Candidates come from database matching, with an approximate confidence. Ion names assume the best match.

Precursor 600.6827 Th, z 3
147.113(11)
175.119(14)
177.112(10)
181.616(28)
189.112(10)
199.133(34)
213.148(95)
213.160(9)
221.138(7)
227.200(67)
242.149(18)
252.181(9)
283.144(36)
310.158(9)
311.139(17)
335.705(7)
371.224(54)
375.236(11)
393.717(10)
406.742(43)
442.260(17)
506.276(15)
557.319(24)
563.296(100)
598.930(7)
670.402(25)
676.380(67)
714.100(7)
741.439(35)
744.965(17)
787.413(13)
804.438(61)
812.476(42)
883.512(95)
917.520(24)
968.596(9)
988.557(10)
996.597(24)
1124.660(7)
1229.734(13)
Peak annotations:
mz,ion
175.12,y1 +R
375.24,y3 +SL
506.28,y4 +M
563.30,y5 +G
676.38,y6 +L
804.44,y7 +Q
917.52,y8 +L
988.56,y9 +A
557.32,b4
670.40,b5 +I
335.71,b5++
741.44,b6 +A
371.22,b6++
812.48,b7 +A
406.74,b7++
883.51,b8 +A
442.26,b8++
996.60,b9 +L
1124.66,b10 +Q
787.41,y7-NH3
393.72,y7-H2O++
968.60,a9
213.16,internal VI
242.15,internal LQ
Candidates:
1. (cam)-RPFVIAAALQLGMSLR	toss-up, 55%

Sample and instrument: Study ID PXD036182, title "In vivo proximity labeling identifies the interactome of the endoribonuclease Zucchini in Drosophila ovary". The sample under study is from Drosophila melanogaster. The digest was prepared with trypsin. Instrument used: Orbitrap Eclipse. Fragmentation used: HCD.